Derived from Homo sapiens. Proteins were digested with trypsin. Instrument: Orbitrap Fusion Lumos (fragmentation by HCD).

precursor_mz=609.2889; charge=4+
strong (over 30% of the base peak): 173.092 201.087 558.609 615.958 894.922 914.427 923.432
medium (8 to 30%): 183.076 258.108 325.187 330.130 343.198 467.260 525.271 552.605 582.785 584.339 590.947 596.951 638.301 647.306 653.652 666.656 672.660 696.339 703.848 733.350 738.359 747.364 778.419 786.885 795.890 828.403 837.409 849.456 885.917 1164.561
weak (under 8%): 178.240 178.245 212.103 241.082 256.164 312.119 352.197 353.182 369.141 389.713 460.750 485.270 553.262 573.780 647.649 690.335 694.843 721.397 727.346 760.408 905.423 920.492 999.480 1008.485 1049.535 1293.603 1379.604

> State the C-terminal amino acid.
Arginine (R).

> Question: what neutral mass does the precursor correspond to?
Neutral mass: 2433.126 Da; formula: (m/z − 1.00728) × 4.

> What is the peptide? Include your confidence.
AEEAGIGDTPSLEDEAAGHVTQAR(+10)
Estimated probability: 99%

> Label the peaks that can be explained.
- 173.092: a2
- 183.076: b2-H2O
- 201.087: b2
- 256.164: y2
- 258.108: internal EAG
- 312.119: b3-H2O
- 330.130: b3
- 352.197: y6-H2O^2
- 389.713: y7^2
- 460.750: y9^2
- 467.260: y4-H2O
- 485.270: y4
- 525.271: y10^2
- 553.262: b6-H2O
- 573.780: y11-H2O^2
- 582.785: y11^2
- 584.339: y5
- 638.301: y12-H2O^2
- 647.306: y12^2
- 694.843: y13-H2O^2
- 703.848: y13^2
- 721.397: y6
- 738.359: y14-H2O^2
- 747.364: y14^2
- 760.408: y7-H2O
- 778.419: y7
- 786.885: y15-H2O^2
- 795.890: y15^2
- 837.409: y16-H2O^2
- 849.456: y8
- 894.922: y17-H2O^2
- 920.492: y9
- 923.432: y18-H2O^2
- 1008.485: y20-H2O^2
- 1049.535: y10
- 1164.561: y11
- 1293.603: y12

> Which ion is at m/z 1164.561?
m/z 1164.561 corresponds to y11, i.e. the last 11 residues (DEAAGHVTQAR), charge 1+.